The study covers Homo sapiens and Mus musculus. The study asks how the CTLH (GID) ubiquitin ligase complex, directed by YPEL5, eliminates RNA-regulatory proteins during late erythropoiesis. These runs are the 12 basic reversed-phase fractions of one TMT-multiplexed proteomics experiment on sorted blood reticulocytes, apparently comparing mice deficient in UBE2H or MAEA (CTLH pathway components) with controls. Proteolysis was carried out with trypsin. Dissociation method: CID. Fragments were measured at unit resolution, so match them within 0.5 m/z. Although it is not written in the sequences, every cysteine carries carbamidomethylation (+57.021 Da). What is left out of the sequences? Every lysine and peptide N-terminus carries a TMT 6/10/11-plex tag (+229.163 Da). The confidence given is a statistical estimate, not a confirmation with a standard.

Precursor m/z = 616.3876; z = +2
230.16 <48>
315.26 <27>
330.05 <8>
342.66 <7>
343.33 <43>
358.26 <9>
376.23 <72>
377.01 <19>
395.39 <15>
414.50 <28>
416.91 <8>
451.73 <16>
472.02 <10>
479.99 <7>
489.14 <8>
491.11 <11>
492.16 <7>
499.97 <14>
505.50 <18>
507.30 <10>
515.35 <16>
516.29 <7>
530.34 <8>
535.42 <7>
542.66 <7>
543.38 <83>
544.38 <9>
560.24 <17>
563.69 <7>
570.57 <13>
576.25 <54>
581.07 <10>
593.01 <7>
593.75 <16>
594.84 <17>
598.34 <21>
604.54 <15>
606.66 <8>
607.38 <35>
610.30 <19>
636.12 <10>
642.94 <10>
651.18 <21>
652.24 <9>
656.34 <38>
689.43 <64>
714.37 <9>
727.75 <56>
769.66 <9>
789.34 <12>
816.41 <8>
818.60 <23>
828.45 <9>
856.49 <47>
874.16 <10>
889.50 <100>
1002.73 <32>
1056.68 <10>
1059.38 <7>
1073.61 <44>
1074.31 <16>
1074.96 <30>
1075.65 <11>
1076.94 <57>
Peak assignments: 315.26 is a1; 343.33 is b1; 358.26 is y1-H2O; 376.23 is y1; 414.50 is b2; 505.50 is y2; 515.35 is a3; 543.38 is b3; 544.38 is b3 iso1; 576.25 is y3; 607.38 is precursor-H2O²⁺; 656.34 is b4; 689.43 is y4; 818.60 is y5; 856.49 is b6; 889.50 is y6
Ranked matches: {"IAELAEK": "98%"}
PTMs: only the fixed ones
Share of listed intensity explained: 47%
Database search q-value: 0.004
Neutral mass: 1230.761 Da